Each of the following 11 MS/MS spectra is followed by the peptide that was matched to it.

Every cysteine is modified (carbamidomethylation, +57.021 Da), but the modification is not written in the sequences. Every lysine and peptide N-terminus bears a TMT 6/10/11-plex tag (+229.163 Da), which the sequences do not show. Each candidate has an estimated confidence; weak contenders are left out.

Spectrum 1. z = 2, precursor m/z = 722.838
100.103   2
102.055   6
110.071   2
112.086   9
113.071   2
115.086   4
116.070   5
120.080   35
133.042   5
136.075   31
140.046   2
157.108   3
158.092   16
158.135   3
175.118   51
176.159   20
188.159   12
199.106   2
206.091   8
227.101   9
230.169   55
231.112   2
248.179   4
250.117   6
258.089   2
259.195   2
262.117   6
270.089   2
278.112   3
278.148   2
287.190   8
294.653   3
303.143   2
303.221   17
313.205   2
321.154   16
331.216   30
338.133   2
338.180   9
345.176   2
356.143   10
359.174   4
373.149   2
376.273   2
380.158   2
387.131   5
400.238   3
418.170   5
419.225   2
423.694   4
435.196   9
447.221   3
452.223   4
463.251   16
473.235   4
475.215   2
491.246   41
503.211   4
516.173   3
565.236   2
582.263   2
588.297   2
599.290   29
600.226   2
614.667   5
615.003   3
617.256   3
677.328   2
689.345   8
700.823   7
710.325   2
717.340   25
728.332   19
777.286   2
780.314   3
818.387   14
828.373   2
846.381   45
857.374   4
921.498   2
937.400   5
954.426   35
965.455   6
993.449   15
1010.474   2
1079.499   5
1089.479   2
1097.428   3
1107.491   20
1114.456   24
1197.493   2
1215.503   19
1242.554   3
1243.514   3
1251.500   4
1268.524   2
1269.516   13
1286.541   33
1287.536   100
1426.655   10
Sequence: TCPEEFNYR (confidence 99%)
PTMs: only the fixed ones
Source protein: PLAC domain-containing protein (NEMVEDRAFT_v1g99266, A7RZX8)
Fragment matches:
mz,ion
102.055,immonium E
112.086,immonium R-NH3
120.080,immonium F
133.042,immonium C(cam)
136.075,immonium Y
157.108,y1-H2O
158.092,y1-NH3
175.118,y1
199.106,int PE-CO
227.101,int PE
230.169,whole tag
250.117,int NY-CO
258.089,int CP
262.117,int FN
278.112,int NY
303.221,a1
321.154,y2-NH3
331.216,b1
338.133,int PEE-H2O
338.180,y2
356.143,int PEE
387.131,int CPE
435.196,y3-NH3
452.223,y3
463.251,a2
473.235,b2-H2O
491.246,b2
503.211,int PEEF
516.173,int CPEE
582.263,y4-NH3
588.297,b3
599.290,y4
617.256,int PEEFN
689.345,a4
710.325,y5-H2O
717.340,b4
728.332,y5
780.314,int PEEFNY
818.387,a5
828.373,b5-H2O
846.381,b5
857.374,y6
937.400,y7-NH3
954.426,y7
965.455,a6
993.449,b6
1079.499,a7
1089.479,b7-H2O
1097.428,y8-NH3
1107.491,b7
1114.456,y8

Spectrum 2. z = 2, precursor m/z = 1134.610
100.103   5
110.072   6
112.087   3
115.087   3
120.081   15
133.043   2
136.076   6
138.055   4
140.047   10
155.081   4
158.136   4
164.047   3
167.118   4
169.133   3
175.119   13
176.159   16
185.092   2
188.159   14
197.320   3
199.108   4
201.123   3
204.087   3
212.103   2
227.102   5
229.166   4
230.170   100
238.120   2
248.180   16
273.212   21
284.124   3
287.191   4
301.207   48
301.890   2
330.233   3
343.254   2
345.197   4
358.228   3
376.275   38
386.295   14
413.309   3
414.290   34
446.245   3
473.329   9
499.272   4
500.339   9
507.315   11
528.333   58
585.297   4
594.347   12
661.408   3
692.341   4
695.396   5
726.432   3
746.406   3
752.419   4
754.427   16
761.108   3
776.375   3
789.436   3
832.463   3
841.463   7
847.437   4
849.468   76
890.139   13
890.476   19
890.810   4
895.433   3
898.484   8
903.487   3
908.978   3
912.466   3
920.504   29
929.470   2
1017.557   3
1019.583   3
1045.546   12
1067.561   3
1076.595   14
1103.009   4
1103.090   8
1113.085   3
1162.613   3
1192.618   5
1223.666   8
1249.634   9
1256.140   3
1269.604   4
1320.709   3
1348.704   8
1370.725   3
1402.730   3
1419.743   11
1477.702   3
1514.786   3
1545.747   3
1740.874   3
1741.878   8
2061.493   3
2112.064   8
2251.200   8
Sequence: AINPESGFFGVAPGTSMK (confidence 99%)
PTMs: only the fixed ones
Source protein: phosphoenolpyruvate carboxykinase (GTP) (NEMVEDRAFT_v1g103590, A7S418)
Fragment matches:
mz,ion
120.081,immonium F
155.081,int PG
199.108,int PE-CO
212.103,int NP
227.102,int PE
230.170,whole tag
273.212,a1
301.207,b1
376.275,y1
386.295,a2
414.290,b2
500.339,a3
507.315,y2
528.333,b3
594.347,y3
695.396,y4
726.432,a5
752.419,y5
754.427,b5
841.463,b6
849.468,y6
898.484,b7
903.487,y7-NH3
920.504,y7
1017.557,a8
1019.583,y8
1045.546,b8
1076.595,y9
1192.618,b9
1223.666,y10
1249.634,b10
1320.709,a11
1348.704,b11
1370.725,y11
1419.743,b12
1514.786,y13
1740.874,y15

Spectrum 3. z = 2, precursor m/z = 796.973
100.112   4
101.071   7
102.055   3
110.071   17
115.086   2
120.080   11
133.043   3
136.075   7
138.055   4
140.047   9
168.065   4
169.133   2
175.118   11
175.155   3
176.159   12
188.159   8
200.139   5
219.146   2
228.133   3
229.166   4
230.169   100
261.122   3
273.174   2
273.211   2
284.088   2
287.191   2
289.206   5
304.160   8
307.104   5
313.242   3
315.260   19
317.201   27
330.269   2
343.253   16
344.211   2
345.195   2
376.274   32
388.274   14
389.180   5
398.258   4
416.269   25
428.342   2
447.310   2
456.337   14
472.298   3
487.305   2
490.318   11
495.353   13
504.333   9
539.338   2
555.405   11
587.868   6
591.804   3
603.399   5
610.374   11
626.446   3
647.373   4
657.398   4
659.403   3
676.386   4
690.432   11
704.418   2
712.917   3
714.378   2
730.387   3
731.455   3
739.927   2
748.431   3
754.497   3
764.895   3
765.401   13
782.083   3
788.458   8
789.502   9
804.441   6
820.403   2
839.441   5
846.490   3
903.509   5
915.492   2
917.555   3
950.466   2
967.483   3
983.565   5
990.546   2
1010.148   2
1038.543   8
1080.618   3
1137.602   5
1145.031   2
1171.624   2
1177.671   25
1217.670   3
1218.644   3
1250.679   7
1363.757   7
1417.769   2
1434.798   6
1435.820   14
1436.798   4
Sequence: ILVAQNDAYK (confidence 99%)
PTMs: only the fixed ones
Source protein: Electron transfer flavoprotein subunit alpha (NEMVEDRAFT_v1g181047, A7RR94)
Fragment matches:
mz,ion
101.071,immonium Q
136.075,immonium Y
230.169,whole tag
315.260,a1
343.253,b1
376.274,y1
428.342,a2
456.337,b2
539.338,y2
555.405,b3
610.374,y3
626.446,b4
754.497,b5
788.458,parent-NH3++
839.441,y5
950.466,y6-NH3
983.565,b7
1038.543,y7
1137.602,y8
1217.670,b9
1250.679,y9

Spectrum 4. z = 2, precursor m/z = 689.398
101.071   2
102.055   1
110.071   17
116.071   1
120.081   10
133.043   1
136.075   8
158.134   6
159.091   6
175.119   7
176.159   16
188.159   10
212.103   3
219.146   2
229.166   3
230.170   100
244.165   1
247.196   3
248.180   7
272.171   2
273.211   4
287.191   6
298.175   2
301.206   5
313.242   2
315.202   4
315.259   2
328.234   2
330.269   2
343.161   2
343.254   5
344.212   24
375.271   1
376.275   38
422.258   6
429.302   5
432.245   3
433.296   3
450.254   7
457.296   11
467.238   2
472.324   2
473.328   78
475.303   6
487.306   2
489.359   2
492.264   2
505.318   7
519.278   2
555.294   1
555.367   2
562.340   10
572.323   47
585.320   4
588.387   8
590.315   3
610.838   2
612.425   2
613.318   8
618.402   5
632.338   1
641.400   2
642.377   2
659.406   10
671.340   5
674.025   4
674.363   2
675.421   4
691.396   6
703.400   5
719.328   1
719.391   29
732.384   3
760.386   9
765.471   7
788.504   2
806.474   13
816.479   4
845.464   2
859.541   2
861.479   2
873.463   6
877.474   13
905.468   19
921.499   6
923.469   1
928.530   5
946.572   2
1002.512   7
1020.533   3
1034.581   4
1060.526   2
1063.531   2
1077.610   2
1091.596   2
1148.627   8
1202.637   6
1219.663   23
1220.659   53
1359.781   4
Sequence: NLDFWPK (confidence 99%)
PTMs: only the fixed ones
Source protein: Uncharacterized protein (NEMVEDRAFT_v1g134873, A7SW72)
Fragment matches:
mz,ion
120.081,immonium F
159.091,immonium W
230.170,whole tag
344.212,b1
376.275,y1
429.302,a2
457.296,b2
473.328,y2
555.294,b3-NH3
572.323,b3
641.400,y3-H2O
642.377,y3-NH3
659.406,y3
691.396,a4
719.391,b4
806.474,y4
877.474,a5
905.468,b5
921.499,y5
1002.512,b6
1034.581,y6

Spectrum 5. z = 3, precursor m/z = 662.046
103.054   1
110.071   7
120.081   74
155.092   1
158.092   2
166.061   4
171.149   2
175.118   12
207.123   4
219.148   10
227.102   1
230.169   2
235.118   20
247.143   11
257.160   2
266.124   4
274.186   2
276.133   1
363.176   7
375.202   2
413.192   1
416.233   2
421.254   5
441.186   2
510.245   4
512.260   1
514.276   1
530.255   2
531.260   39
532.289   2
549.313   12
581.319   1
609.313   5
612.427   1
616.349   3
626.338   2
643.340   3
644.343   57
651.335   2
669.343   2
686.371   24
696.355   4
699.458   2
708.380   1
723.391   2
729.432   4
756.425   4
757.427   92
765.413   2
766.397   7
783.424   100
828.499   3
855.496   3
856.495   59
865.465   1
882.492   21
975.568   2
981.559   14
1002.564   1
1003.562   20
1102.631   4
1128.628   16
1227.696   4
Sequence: DADILVFVVPHQFVR (confidence 99%)
PTMs: only the fixed ones
Source protein: Glycerol-3-phosphate dehydrogenase [NAD(+)] (NEMVEDRAFT_v1g211642, A7SFV6)
Fragment matches:
mz,ion
110.071,immonium H
120.081,immonium F
158.092,y1-NH3
175.118,y1
207.123,int PH-CO
219.148,int VF-CO
230.169,whole tag
235.118,int PH
247.143,int VF
257.160,y2-NH3
266.124,int HQ
274.186,y2
276.133,int QF
363.176,int PHQ
375.202,int QFV
413.192,int HQF
416.233,b2
421.254,y3
510.245,int PHQF
512.260,int HQFV
531.260,b3
532.289,y4-NH3
549.313,y4
609.313,int PHQFV
616.349,a4
626.338,b4-H2O
644.343,b4
669.343,y5-NH3
686.371,y5
729.432,a5
757.427,b5
766.397,y6-NH3
783.424,y6
828.499,a6
856.495,b6
865.465,y7-NH3
882.492,y7
975.568,a7
981.559,y8
1003.562,b7
1102.631,b8
1128.628,y9
1227.696,y10

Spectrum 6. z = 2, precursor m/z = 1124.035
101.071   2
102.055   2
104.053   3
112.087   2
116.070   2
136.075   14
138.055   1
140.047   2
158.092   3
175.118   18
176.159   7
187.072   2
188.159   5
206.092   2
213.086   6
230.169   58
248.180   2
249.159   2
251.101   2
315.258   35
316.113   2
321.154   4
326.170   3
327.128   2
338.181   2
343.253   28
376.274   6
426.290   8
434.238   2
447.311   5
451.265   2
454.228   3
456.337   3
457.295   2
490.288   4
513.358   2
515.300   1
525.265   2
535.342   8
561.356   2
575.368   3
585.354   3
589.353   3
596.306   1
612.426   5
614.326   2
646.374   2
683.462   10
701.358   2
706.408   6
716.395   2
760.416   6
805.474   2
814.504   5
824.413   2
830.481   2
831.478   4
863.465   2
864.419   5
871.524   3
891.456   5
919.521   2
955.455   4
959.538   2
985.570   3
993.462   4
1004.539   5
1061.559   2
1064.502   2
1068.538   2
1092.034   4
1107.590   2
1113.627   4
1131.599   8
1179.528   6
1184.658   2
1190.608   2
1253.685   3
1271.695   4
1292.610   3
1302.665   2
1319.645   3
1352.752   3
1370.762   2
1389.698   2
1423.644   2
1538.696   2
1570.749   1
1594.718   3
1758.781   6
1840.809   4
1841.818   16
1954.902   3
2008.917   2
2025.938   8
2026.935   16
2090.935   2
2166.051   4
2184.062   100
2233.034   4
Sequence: IM[+15.9949]YGNMLGEEYSYLYR (confidence 99%)
PTMs: oxidation on M2
Source protein: Phosphate carrier protein, mitochondrial (NEMVEDRAFT_v1g194342, A7SWV8)
Fragment matches:
mz,ion
102.055,immonium E
104.053,immonium M
112.087,immonium R-NH3
136.075,immonium Y
158.092,y1-NH3
175.118,y1
230.169,whole tag
315.258,a1
316.113,int GEE
321.154,y2-NH3
338.181,y2
343.253,b1
426.290,b2-CH4SO
434.238,y3-NH3
451.265,y3
490.288,b2
589.353,b3-CH4SO
614.326,y4
646.374,b4-CH4SO
701.358,y5
760.416,b5-CH4SO
824.413,b5
864.419,y6
891.456,b6-CH4SO
955.455,b6
993.462,y7
1004.539,b7-CH4SO
1061.559,b8-CH4SO
1068.538,b7
1092.034,parent-CH4SO++
1179.528,y9
1190.608,b9-CH4SO
1292.610,y10
1319.645,b10-CH4SO
1423.644,y11
1594.718,y13
1840.809,y15-CH4SO

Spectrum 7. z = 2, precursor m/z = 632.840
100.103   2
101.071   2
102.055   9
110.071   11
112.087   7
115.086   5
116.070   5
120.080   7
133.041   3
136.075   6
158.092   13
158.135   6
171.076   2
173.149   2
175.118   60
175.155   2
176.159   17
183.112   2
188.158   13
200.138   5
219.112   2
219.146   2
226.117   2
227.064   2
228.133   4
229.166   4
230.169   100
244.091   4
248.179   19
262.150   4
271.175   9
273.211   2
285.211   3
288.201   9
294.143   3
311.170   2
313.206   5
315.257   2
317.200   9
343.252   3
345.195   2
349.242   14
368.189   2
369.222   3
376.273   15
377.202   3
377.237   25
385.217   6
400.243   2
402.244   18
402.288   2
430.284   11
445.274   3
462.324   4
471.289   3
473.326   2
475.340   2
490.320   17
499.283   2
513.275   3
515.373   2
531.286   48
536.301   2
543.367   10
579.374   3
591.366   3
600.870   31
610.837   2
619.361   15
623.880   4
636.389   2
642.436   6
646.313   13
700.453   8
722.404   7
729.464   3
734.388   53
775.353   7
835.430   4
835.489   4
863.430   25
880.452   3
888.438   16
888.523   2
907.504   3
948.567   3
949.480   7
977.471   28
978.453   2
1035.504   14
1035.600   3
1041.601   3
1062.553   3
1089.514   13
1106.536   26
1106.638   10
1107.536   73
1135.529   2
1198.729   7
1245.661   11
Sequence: FIEDENIR (confidence 99%)
PTMs: only the fixed ones
Source protein: Calponin-homology (CH) domain-containing protein (NEMVEDRAFT_v1g239614, A7RNL3)
Fragment matches:
mz,ion
102.055,immonium E
112.087,immonium R-NH3
120.080,immonium F
158.092,y1-NH3
175.118,y1
230.169,whole tag
271.175,y2-NH3
288.201,y2
349.242,a1
377.237,b1
385.217,y3-NH3
402.244,y3
462.324,a2
490.320,b2
513.275,y4-H2O
531.286,y4
591.366,a3
619.361,b3
646.313,y5
734.388,b4
775.353,y6
835.430,a5
863.430,b5
888.438,y7
949.480,a6
977.471,b6

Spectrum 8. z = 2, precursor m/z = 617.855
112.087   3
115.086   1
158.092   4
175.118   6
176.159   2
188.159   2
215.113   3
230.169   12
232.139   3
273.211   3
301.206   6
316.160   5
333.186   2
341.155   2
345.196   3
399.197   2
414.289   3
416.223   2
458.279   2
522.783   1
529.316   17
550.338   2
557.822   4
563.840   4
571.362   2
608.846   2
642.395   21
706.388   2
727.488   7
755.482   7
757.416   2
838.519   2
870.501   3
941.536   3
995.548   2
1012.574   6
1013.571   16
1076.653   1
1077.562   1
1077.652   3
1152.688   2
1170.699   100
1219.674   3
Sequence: ALDLIM[+15.9949]TGR (confidence 99%)
PTMs: oxidation on M6
Source protein: Uncharacterized protein (NEMVEDRAFT_v1g175175, A7SWZ6)
Fragment matches:
mz,ion
112.087,immonium R-NH3
158.092,y1-NH3
175.118,y1
215.113,y2-NH3
230.169,whole tag
232.139,y2
273.211,a1
301.206,b1
316.160,y3-NH3
333.186,y3
414.289,b2
416.223,y4-CH4SO
529.316,b3
608.846,parent-H2O++
642.395,b4
706.388,y6
727.488,a5
755.482,b5
757.416,y7-CH4SO
838.519,b6-CH4SO
870.501,y8-CH4SO

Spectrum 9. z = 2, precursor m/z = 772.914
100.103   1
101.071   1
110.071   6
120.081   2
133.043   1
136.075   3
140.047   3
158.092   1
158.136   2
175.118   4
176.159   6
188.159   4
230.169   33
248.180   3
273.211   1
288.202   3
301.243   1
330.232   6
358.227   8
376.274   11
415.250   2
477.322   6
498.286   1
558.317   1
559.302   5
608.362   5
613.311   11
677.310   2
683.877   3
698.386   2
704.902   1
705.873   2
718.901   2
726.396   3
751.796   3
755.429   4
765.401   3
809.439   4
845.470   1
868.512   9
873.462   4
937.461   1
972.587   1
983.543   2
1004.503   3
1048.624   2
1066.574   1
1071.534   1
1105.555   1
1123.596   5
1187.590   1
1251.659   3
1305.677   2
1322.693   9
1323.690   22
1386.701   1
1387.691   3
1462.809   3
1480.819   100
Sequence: QGM[+15.9949]DLFMTK (confidence 99%)
PTMs: oxidation on M3
Source protein: Uncharacterized protein (NEMVEDRAFT_v1g118966, A7SHV1)
Fragment matches:
mz,ion
101.071,immonium Q
120.081,immonium F
230.169,whole tag
330.232,a1
358.227,b1
376.274,y1
415.250,b2
477.322,y2
498.286,b3-CH4SO
608.362,y3
613.311,b4-CH4SO
677.310,b4
726.396,b5-CH4SO
755.429,y4
868.512,y5
873.462,b6-CH4SO
937.461,b6
983.543,y6
1004.503,b7-CH4SO
1066.574,y7-CH4SO
1105.555,b8-CH4SO
1123.596,y8-CH4SO
1187.590,y8

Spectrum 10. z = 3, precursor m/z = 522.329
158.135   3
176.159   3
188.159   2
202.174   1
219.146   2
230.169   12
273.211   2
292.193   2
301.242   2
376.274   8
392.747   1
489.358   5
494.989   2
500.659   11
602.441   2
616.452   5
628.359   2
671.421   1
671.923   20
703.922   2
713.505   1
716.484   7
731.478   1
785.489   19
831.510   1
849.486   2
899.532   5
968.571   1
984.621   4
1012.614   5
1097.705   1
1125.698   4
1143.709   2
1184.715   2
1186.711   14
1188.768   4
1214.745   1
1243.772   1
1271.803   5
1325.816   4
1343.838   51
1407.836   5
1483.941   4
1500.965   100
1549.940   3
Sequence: M[+15.9949]KDNLIK (confidence 90%)
PTMs: oxidation on M1
Source protein: VWFA domain-containing protein (NEMVEDRAFT_v1g207953, A7S7E3)
Fragment matches:
mz,ion
230.169,whole tag
376.274,y1
489.358,y2
602.441,y3
716.484,y4
785.489,b3-CH4SO
831.510,y5
849.486,b3
899.532,b4-CH4SO
1012.614,b5-CH4SO
1125.698,b6-CH4SO
1188.768,y6

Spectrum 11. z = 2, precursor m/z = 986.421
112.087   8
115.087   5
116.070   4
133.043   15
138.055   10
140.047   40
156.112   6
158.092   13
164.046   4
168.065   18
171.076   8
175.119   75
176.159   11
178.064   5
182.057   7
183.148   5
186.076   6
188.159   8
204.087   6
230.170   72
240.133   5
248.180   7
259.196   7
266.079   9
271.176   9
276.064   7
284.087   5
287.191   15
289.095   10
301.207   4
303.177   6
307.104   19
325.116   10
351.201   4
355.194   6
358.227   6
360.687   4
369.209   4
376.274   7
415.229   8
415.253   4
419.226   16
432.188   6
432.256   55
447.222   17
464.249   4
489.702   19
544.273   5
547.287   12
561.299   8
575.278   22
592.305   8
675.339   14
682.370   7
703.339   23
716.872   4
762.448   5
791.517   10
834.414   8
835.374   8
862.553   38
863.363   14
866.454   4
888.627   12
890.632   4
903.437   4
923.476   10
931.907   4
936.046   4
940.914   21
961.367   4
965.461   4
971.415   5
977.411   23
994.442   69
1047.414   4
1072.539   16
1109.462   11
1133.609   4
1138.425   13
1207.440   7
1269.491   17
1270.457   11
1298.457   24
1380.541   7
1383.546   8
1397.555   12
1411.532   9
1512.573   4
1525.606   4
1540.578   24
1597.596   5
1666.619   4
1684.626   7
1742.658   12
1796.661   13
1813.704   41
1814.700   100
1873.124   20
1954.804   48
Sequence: GCQQCDCCIEGSLR (confidence 99%)
PTMs: only the fixed ones
Source protein: Laminin subunit beta-1 (NEMVEDRAFT_v1g187372, A7S9X8)
Fragment matches:
mz,ion
112.087,immonium R-NH3
133.043,immonium C(cam)
158.092,y1-NH3
175.119,y1
230.170,whole tag
259.196,a1
271.176,y2-NH3
287.191,b1
415.229,y4-NH3
419.226,a2
432.256,y4
447.222,b2
544.273,y5-NH3
547.287,a3
561.299,y5
575.278,b3
675.339,a4
703.339,b4
834.414,y7
835.374,a5
863.363,b5
961.367,b6-NH3
977.411,parent-H2O++
994.442,y8
1109.462,y9
1138.425,b7
1269.491,y10
1270.457,a8
1298.457,b8
1380.541,y11-NH3
1383.546,a9
1397.555,y11
1411.532,b9
1525.606,y12
1540.578,b10
1597.596,b11
1666.619,b12-H2O
1684.626,b12

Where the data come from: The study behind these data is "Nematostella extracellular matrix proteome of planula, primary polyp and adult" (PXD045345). organism=Nematostella vectensis. Digested with trypsin. What were the spectra measured on? Q Exactive.